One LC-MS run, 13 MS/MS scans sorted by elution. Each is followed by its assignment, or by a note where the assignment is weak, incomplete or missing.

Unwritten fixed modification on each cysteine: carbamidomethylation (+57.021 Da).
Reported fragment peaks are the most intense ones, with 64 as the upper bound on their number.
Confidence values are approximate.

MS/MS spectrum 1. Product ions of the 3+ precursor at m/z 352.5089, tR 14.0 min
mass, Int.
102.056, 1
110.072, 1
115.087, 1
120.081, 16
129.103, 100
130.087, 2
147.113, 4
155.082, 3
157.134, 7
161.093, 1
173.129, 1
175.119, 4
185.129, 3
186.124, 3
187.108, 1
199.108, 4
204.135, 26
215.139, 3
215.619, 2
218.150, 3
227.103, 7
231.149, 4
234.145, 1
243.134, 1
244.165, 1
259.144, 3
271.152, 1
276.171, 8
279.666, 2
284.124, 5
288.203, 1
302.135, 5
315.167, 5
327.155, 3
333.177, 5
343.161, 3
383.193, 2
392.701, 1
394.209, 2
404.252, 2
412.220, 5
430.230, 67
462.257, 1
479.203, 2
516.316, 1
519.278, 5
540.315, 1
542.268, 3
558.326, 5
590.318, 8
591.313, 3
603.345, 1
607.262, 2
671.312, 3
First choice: EAALEETHR
ID confidence: good, 90%
Protein: Dystrophin (DMD, P11532)
Stretches of unproven order: E1-A3, E6-H8
Peaks accounted for: y1 at 175.119, y4 at 542.268, y5 at 671.312, y6^2+ at 392.701, y5-18^2+ at 327.155, a1 at 102.056, imm H at 110.072

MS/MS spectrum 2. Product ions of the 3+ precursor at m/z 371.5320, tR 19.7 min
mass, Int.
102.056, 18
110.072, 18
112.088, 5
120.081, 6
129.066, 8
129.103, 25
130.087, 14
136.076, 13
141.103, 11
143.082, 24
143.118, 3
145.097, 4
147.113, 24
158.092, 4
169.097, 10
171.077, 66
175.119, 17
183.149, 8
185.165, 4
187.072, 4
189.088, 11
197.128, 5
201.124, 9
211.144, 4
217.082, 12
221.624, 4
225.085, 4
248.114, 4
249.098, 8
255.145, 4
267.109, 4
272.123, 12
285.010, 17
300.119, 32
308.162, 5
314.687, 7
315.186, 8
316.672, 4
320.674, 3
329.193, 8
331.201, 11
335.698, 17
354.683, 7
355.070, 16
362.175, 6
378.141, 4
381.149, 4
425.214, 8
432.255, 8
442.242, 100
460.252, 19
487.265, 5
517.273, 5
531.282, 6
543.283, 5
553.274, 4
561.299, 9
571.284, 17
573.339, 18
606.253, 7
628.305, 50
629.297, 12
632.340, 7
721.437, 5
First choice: NQKATPNSPR
ID confidence: good, 90%
Protein: Sialic acid-binding Ig-like lectin 10 (SIGLEC10, Q96LC7)
Stretches of unproven order: N1-A4, N7-P9
Peaks accounted for: y1 at 175.119, b4 at 442.242, b4^2+ at 221.624, b5 at 543.283, b6^2+ at 320.674, y1-17 at 158.092, y2-17 at 255.145, y5-17 at 553.274, b4-17 at 425.214, imm R-17 at 112.088

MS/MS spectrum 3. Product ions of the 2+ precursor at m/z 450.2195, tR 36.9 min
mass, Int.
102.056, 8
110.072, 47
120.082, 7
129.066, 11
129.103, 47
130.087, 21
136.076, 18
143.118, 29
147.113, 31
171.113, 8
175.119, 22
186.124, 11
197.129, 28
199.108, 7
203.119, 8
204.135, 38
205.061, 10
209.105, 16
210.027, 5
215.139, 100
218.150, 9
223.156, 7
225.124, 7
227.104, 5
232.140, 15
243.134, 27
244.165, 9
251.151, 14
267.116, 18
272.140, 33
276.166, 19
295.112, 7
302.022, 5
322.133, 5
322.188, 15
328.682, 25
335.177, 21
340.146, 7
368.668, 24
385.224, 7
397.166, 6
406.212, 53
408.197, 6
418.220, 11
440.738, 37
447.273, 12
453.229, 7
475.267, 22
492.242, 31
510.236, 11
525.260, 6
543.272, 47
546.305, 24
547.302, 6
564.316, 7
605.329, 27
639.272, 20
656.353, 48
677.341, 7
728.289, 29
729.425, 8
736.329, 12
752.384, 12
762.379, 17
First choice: M(ox)FISETR
ID confidence: good, 90%
Protein: Titin (TTN, Q8WZ42)
Stretches of unproven order: S4-E5
Peaks accounted for: y1 at 175.119, y2 at 276.166, y4 at 492.242, y5 at 605.329, y6 at 752.384, b2 at 295.112, b3 at 408.197, a2 at 267.116, precursor-64^2+ at 418.220, imm E at 102.056, imm F at 120.082

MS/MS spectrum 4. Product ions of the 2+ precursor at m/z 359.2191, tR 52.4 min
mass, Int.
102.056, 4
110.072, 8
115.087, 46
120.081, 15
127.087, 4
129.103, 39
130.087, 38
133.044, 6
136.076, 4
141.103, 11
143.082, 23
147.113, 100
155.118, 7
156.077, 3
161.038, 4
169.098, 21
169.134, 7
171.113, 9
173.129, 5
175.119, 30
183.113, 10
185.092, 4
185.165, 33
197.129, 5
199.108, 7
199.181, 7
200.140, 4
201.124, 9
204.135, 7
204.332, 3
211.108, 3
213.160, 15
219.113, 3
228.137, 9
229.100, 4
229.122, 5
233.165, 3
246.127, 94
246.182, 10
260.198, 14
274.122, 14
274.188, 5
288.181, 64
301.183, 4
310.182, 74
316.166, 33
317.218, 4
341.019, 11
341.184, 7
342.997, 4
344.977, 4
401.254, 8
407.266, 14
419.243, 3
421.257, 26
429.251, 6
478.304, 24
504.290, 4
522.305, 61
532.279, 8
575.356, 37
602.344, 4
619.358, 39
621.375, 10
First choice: AAPAFLK
ID confidence: good, 95%
Protein: Dystrobrevin alpha (DTNA, Q9Y4J8)
Stretches of unproven order: none
Peaks accounted for: y1 at 147.113, y2 at 260.198, y3 at 407.266, y4 at 478.304, y5 at 575.356, y5^2+ at 288.181, b2 at 143.082, y1-18 at 129.103, y1-17 at 130.087, a2 at 115.087, internal PAF at 316.166, internal PAFL at 429.251, imm F at 120.081

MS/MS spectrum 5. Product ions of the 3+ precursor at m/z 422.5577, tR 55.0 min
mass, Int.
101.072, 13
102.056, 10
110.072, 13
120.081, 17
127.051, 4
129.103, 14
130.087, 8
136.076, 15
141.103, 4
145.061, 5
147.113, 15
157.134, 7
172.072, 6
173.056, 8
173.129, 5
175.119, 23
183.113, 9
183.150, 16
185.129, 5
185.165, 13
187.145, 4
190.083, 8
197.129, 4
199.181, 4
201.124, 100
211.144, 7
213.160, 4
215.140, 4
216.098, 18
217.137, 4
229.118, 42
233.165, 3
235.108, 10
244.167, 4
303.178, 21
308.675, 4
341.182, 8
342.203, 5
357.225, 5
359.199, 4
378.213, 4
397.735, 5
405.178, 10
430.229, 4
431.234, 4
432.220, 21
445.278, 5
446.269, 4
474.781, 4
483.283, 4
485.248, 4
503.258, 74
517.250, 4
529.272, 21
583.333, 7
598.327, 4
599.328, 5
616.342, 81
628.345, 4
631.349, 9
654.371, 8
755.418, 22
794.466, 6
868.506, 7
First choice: DGQPLTASAHIR
ID confidence: good, 90%
Protein: Obscurin (OBSCN, Q5VST9)
Stretches of unproven order: D1-G2, S8-I11
Peaks accounted for: y1 at 175.119, y5 at 583.333, y6 at 654.371, y7 at 755.418, y7^2+ at 378.213, y8 at 868.506, y9^2+ at 483.283, b2 at 173.056, a2 at 145.061, imm Q at 101.072, imm H at 110.072

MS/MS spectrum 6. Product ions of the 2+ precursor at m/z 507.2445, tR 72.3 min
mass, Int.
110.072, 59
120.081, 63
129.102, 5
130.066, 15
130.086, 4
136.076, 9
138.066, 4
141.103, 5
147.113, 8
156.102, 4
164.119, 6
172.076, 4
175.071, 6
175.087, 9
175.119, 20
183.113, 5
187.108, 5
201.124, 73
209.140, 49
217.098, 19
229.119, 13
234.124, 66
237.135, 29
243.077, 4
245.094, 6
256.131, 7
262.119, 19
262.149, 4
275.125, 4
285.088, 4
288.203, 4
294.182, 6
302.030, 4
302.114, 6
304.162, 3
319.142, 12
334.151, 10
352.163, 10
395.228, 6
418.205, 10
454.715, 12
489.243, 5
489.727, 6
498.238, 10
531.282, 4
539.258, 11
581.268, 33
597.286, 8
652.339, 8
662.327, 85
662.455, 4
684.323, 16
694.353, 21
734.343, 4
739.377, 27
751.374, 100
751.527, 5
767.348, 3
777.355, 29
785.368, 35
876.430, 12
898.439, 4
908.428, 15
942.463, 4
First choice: DLTSSDTFK
ID confidence: firm, 99%
Stretches of unproven order: D1-L2, S5-D6
Peaks accounted for: y1 at 147.113, y2 at 294.182, y3 at 395.228, y5 at 597.286, y6 at 684.323, y7 at 785.368, b2 at 229.119, y1-18 at 129.102, y1-17 at 130.086, y6-17^2+ at 334.151, y7-18 at 767.348, a2 at 201.124, precursor-18^2+ at 498.238, imm F at 120.081
Another precursor seems to contribute: NFGLYNER/2 at m/z 506.75, with y1 at 175.119, b2 at 262.119, y2 at 304.162, b3 at 319.142, y3 at 418.205, y4 at 581.268, y5 at 694.353, y6 at 751.374, y7 at 898.439

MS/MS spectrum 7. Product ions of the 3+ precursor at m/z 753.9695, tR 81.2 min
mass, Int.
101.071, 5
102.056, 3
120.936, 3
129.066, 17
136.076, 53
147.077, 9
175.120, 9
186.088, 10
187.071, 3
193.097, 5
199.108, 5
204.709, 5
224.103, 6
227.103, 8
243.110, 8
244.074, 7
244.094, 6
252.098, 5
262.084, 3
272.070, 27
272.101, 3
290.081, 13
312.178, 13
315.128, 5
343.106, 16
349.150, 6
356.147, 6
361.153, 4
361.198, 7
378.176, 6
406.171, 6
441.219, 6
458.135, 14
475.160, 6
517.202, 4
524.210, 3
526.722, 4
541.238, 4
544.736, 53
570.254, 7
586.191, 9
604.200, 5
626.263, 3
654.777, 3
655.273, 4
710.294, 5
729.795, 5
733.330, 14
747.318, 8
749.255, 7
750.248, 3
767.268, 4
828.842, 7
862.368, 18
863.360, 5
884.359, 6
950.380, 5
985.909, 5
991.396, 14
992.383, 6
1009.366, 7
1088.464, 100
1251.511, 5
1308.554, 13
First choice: ECADQYGQGYPEEYEEHR
ID confidence: firm, 99%
Protein: Nebulin-related-anchoring protein (NRAP, Q86VF7)
Stretches of unproven order: E1-C2, D4-Q5, G7-Q8
Peaks accounted for: y1 at 175.120, y2 at 312.178, y3 at 441.219, y4 at 570.254, y5 at 733.330, y6 at 862.368, y7 at 991.396, y8 at 1088.464, y8^2+ at 544.736, y9 at 1251.511, y9^2+ at 626.263, y10 at 1308.554, y10^2+ at 654.777, y12^2+ at 747.318, y13^2+ at 828.842, y15^2+ at 950.380, y16^2+ at 985.909, b2 at 290.081, b5 at 604.200, b6 at 767.268, b9 at 1009.366, y11-17^2+ at 710.294, y14-17^2+ at 884.359, b2-18 at 272.070, b3-18 at 343.106, b4-18 at 458.135, b5-18 at 586.191, b6-18 at 749.255, b6-17 at 750.248, a1 at 102.056, a2 at 262.084, internal GQ at 186.088, internal AD at 187.071, internal PE-28 at 199.108, internal PE at 227.103, internal GQG at 243.110, internal DQ at 244.094, internal ADQ at 315.128, internal QYG at 349.150, internal PEE at 356.147, internal YGQG at 406.171, internal CADQ at 475.160, imm Q at 101.071, imm Y at 136.076, y10^2+ isotope at 655.273

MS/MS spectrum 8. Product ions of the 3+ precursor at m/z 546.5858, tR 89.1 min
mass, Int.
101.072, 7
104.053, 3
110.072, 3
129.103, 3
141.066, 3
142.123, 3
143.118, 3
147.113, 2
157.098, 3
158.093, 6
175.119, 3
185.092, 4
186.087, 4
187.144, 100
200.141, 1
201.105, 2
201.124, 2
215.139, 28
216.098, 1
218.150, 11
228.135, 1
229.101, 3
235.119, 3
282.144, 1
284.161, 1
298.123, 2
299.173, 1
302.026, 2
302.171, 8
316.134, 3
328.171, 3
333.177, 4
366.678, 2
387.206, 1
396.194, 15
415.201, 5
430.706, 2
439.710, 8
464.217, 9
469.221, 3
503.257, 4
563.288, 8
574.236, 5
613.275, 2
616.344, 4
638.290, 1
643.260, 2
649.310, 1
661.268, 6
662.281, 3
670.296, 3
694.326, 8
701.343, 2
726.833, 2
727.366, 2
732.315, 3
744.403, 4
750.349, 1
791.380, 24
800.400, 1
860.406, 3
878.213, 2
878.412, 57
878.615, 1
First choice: NAINTEMYHEIM(ox)R
ID confidence: fair, 80%
Other possibilities: NAINTEM(ox)YHEIMR - speculative, 10%
Too few site-determining ions to place the modification firmly.
Protein: Enoyl-CoA delta isomerase 2 (ECI2, O75521)
Peaks accounted for, assuming the first: y1 at 175.119, y5 at 701.343, y9^2+ at 613.275, y10^2+ at 670.296, y11^2+ at 726.833, b2 at 186.087, b3 at 299.173, b12^2+ at 732.315, y10-64^2+ at 638.290, b3-17 at 282.144, b4-17 at 396.194, a2 at 158.093, imm M at 104.053, imm H at 110.072
Another precursor seems to contribute: TISPMVMDAK/2 at m/z 546.78, with y1 at 147.113, b2 at 215.139, y2 at 218.150, b3 at 302.171, y3 at 333.177, y4 at 464.217, y5 at 563.288, y6 at 694.326, y7 at 791.380, y8 at 878.412

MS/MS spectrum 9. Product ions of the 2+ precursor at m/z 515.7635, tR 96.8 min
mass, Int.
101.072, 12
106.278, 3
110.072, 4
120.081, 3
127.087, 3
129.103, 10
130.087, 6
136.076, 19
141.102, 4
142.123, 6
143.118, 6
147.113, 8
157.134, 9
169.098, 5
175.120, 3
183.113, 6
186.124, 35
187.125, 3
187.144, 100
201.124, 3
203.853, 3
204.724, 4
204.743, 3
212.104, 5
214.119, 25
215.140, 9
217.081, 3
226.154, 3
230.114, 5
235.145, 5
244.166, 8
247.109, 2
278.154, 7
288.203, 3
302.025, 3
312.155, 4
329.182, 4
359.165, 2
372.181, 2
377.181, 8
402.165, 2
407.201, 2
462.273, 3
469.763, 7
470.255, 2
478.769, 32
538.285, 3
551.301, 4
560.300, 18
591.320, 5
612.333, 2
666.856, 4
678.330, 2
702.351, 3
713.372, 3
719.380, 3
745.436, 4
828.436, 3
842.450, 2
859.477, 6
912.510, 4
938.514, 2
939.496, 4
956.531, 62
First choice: (pyro)-QVTQEAIMK
ID confidence: good, 90%
Protein: Isoform 3 of Titin (TTN, Q8WZ42-3)
Stretches of unproven order: Q1-T3, A6-I7
Peaks accounted for: y1 at 147.113, y2 at 278.154, y4 at 462.273, y5 at 591.320, y6 at 719.380, b3 at 312.155, y1-18 at 129.103, y1-17 at 130.087, y6-17 at 702.351, a2 at 183.113, imm Q at 101.072
Another precursor seems to contribute: TINVYPNFRPTPK/3 at m/z 516.29, with b2 at 215.140, y2 at 244.166, b3 at 329.182, y6 at 745.436, y7 at 859.477, y8 at 956.531

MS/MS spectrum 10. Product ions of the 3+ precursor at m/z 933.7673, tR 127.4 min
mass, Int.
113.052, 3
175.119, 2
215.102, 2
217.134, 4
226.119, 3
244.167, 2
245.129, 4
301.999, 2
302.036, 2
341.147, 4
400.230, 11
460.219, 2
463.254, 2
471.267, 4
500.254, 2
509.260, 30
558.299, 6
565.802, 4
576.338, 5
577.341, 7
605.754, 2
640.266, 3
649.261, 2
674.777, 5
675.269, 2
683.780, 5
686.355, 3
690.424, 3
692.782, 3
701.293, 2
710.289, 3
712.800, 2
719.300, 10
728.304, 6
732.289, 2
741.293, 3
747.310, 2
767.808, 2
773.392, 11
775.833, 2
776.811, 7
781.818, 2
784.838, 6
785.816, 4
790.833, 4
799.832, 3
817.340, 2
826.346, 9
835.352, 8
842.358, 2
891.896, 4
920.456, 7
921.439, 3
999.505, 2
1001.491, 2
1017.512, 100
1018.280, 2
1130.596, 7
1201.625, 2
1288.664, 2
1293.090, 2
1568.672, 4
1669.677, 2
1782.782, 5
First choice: VDPQDGEGHLSSDSSSALPFSQSAPQR
ID confidence: firm, 99%
Protein: Xin actin-binding repeat-containing protein 1 (XIRP1, Q702N8)
Stretches of unproven order: V1-D2, P3-E7, H9-S14, P25-Q26
Peaks accounted for: y1 at 175.119, y3 at 400.230, y4 at 471.267, y5 at 558.299, y6 at 686.355, y7 at 773.392, y8 at 920.456, y9 at 1017.512, y9^2+ at 509.260, y10 at 1130.596, y10^2+ at 565.802, y11 at 1201.625, y12 at 1288.664, y19^2+ at 1001.491, y25^2+ at 1293.090, b2 at 215.102, b7 at 741.293, b14^2+ at 712.800, b16^2+ at 799.832, b17 at 1669.677, b17^2+ at 835.352, b18 at 1782.782, b18^2+ at 891.896, y9-18 at 999.505, y9-18^2+ at 500.254, b15-18^2+ at 747.310, b16-18^2+ at 790.833, b17-18^2+ at 826.346, internal PF-28 at 217.134, internal PQ at 226.119, internal PF at 245.129, internal DPQ at 341.147, internal PFSQ at 460.219

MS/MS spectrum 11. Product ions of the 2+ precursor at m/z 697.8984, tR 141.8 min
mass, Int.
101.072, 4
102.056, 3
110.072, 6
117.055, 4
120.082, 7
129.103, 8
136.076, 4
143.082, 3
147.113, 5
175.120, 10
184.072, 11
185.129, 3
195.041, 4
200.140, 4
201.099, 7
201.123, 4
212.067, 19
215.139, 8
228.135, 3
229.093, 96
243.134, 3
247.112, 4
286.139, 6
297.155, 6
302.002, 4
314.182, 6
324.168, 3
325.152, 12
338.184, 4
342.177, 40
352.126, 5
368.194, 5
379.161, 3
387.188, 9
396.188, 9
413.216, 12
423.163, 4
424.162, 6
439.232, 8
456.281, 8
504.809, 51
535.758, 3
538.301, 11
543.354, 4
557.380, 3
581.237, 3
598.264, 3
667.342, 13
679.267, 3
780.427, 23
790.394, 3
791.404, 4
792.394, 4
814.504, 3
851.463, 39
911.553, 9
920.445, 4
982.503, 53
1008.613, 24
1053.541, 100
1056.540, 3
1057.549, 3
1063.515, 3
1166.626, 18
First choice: GDLTPPAVTPVSLK
ID confidence: good, 90%
Protein: Nascent polypeptide-associated complex subunit alpha, muscle-specific form (NACA, E9PAV3)
Stretches of unproven order: G1-L3, A7-T9, P10-L13
Peaks accounted for: y1 at 147.113, y5 at 543.354, y8 at 814.504, y9 at 911.553, y9^2+ at 456.281, y10 at 1008.613, y10^2+ at 504.809, b3 at 286.139, b4 at 387.188, y1-18 at 129.103
Another precursor seems to contribute: NNIAMALEVTYR/2 at m/z 697.86, with y1 at 175.120, b2 at 229.093, y2 at 338.184, b3 at 342.177, b4 at 413.216, y3 at 439.232, y4 at 538.301, y5 at 667.342, y6 at 780.427, y7 at 851.463, y8 at 982.503, y9 at 1053.541, y10 at 1166.626

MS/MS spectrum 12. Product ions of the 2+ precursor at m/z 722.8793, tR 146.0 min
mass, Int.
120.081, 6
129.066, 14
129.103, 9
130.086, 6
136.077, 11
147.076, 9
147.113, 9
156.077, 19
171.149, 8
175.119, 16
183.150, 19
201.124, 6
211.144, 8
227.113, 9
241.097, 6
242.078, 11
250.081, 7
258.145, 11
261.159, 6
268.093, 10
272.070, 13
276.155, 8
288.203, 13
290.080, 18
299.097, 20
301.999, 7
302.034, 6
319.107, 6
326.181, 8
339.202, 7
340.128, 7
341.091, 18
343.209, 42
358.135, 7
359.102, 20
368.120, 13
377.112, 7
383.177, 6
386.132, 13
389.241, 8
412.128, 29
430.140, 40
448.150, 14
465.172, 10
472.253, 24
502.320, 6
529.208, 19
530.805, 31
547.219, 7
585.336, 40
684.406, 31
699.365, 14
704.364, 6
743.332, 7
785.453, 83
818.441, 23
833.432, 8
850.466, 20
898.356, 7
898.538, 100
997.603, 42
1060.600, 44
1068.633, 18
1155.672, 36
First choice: ECSAVLTVLEPAR
ID confidence: firm, 99%
Protein: Titin (TTN, Q8WZ42)
Stretches of unproven order: E1-C2, P11-A12
Peaks accounted for: y1 at 175.119, y3 at 343.209, y4 at 472.253, y5 at 585.336, y6 at 684.406, y7 at 785.453, y8 at 898.538, y9 at 997.603, y10 at 1068.633, y11 at 1155.672, b2 at 290.080, b3 at 377.112, b4 at 448.150, b5 at 547.219, y3-17 at 326.181, b2-18 at 272.070, b3-18 at 359.102, b4-18 at 430.140, b5-18 at 529.208, b7-18 at 743.332, internal TV at 201.124, internal SAV at 258.145, internal CSA at 319.107

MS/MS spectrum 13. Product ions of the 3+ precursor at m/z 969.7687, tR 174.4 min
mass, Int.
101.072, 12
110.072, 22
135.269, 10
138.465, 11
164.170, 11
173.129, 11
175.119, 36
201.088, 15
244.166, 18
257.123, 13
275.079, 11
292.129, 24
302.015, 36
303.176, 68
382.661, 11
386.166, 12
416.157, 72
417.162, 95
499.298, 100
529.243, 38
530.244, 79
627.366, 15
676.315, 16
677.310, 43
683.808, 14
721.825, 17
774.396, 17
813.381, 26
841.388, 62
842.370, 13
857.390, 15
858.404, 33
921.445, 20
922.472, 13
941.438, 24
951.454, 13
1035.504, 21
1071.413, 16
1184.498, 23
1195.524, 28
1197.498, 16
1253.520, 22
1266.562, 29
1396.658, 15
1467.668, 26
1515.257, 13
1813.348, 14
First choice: AGGAESGPEEDALSLGAEACNFM(ox)QPVGAR
ID confidence: good, 90%
Protein: Synaptopodin 2-like protein (SYNPO2L, Q9H987)
Stretches of unproven order: A1-A4, S6-A12, S14-E18, P25-V26, G27-A28
Peaks accounted for: y1 at 175.119, y3 at 303.176, y5 at 499.298, y6 at 627.366, y7 at 774.396, y8 at 921.445, y9 at 1035.504, y10 at 1195.524, y11 at 1266.562, b4 at 257.123, b5 at 386.166, b12 at 1071.413, b13 at 1184.498, b14-18 at 1253.520, a2 at 101.072

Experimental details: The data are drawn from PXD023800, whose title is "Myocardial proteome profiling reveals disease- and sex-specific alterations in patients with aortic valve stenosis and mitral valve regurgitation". The material is from Homo sapiens. Left ventricular myocardial biopsies from patients with aortic valve stenosis, mitral valve regurgitation and healthy donor hearts were profiled by label-free proteomics to find disease- and sex-specific protein changes. Individual samples were measured on an Orbitrap Fusion, and a pooled reference peptide mix from all groups was measured on a Q Exactive HF-X. Sample conditions: run type: pooled QC; method: Q Exactive HF-X, label-free data-dependent acquisition, unfractionated. The peptides come from proteins digested with trypsin. The technique used to fragment the peptides was HCD.